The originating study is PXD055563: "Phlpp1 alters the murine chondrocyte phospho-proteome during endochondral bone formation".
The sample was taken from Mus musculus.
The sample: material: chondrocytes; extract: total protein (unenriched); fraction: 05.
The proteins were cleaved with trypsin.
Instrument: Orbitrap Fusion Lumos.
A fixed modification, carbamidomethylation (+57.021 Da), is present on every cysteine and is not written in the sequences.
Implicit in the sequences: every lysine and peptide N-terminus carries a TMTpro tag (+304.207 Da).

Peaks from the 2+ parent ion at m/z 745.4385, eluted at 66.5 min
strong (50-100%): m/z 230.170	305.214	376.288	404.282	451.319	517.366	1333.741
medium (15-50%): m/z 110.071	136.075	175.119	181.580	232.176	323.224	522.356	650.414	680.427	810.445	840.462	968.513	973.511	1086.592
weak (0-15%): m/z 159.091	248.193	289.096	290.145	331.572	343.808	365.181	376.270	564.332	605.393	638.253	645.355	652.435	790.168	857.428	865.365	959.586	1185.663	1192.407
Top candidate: VLYCQAK - almost certain
Modified residues: only the fixed ones
Chemical formula: C55[13C]14H114N12[15N]4O17S
Theoretical neutral mass: 1488.8620 Da
Share of listed intensity explained: 57%
Bonds covered: 6 of 6
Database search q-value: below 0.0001
Source protein: Obscurin-like protein 1 (Obsl1, D3YYU8)
Precursor neutral mass: 1488.862 Da
Order taken from the database: none
Fragment matches: 136.075 Imm-Y; 289.096 int(CQ); 305.214 cleaved tag; 376.288 a1; 404.282 b1; 451.319 y1; 517.366 b2; 522.356 y2; 650.414 y3; 652.435 a3; 680.427 b3; 810.445 y4; 840.462 b4; 968.513 b5; 973.511 y5; 1086.592 y6